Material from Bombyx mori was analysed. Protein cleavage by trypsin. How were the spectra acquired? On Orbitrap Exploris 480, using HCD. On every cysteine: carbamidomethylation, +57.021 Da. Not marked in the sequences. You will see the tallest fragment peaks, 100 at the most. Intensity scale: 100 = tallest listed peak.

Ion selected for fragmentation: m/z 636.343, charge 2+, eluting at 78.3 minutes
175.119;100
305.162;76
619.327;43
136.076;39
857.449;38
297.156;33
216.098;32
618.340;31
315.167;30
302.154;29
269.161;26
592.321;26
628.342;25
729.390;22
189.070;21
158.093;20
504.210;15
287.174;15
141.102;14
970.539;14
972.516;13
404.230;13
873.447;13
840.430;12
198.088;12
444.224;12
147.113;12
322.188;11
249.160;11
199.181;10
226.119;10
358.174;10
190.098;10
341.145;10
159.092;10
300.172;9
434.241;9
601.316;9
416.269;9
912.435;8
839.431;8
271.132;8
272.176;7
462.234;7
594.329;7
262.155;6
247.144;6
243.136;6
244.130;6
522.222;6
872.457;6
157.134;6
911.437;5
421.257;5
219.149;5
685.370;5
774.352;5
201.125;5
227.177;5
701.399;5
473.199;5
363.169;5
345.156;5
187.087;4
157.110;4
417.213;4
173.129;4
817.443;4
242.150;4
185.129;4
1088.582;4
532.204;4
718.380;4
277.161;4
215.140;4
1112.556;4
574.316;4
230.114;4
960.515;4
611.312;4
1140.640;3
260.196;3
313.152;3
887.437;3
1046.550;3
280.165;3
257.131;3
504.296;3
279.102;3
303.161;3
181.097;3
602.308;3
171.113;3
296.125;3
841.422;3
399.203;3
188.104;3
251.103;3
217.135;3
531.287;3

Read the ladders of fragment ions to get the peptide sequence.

Charge 2+ and m/z 636.343 put the neutral mass of the precursor at 1270.671 Da.

y series, read from the C-terminus, beginning at water plus a proton (19.018):
y1 175.119: +156.101 = R
y? 531.287: +356.168 = a gap, left open
y? 628.342: +97.055 = P
y? 729.390: +101.048 = T
y? 857.449: +128.059 = Q
y? 970.539: +113.090 = L/I
y? 1140.640: +170.101 = maybe A + V, or G + L/I; order not shown
From the end of the y ladder to the whole peptide (MH+): 131.04 = M

b series | from N-terminus | start H+ (1.007):
b2 189.070: +188.063 = maybe G + M, or S + T; order not shown
b3 302.154: +113.084 = L/I

Joining the ladders at b 189.070 and y 1140.640: 57.02 = G

These steps get as far as MGLLQTP(356.168 Da)R, leaving the gaps open. Any L could be I.

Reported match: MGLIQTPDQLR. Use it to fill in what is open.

DQL weighs 356.170, for the gap of 356.168.
Whole peptide: calculated 1270.670 Da, measured 1270.671.

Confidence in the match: 99%
Fragment matches: {"157.11": "y1-H2O", "158.09": "y1-NH3", "175.12": "y1", "189.07": "b2", "302.15": "b3", "341.15": "int(PDQ)", "531.29": "y4", "611.31": "y5-NH3", "628.34": "y5", "729.39": "y6", "840.43": "y7-NH3", "857.45": "y7", "970.54": "y8", "1140.64": "y10"}